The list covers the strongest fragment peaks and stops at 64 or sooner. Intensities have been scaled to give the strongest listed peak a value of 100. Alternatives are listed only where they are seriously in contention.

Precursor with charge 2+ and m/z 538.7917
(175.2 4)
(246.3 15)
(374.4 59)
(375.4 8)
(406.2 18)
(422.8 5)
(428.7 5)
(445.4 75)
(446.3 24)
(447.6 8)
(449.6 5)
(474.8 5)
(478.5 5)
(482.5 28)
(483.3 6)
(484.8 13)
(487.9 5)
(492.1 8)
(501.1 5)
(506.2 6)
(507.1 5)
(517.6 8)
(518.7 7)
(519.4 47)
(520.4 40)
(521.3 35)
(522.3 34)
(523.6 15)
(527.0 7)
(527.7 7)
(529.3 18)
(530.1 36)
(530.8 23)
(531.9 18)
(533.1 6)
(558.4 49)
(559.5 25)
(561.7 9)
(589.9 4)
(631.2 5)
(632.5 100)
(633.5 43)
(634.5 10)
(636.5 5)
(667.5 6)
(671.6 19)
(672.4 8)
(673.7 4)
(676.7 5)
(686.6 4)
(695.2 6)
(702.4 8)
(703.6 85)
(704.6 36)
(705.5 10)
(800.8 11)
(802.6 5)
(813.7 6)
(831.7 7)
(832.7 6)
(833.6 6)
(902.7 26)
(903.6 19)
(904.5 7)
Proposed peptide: [Acetyl]-AYELLAQAR [0.99]
Modified residues: acetylation on the N-terminus; Molecular formula: C48H77N13O15; Residues whose order the peaks leave open: none
Ion assignments: 175.2 is y1; 246.3 is y2; 374.4 is y3; 445.4 is y4; 558.4 is y5; 671.6 is y6; 800.8 is y7; 482.5 is y8^2+; 406.2 is b3; 519.4 is b4; 632.5 is b5; 703.6 is b6; 831.7 is b7; 902.7 is b8; 530.1 is parent-18^2+; 375.4 is y3 M+1; 446.3 is y4 M+1; 633.5 is b5 M+1; 672.4 is y6 M+1; 704.6 is b6 M+1; 903.6 is b8 M+1

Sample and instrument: This sample is of Selaginella moellendorffii origin. Experimental condition: run type: fraction series; material: green tissue; extract: native protein extract, size exclusion chromatography; fraction: SEC fraction 05. Cleaved with trypsin. Measured on Orbitrap Fusion Lumos. The fragment scans are low resolution (about ±0.5 m/z).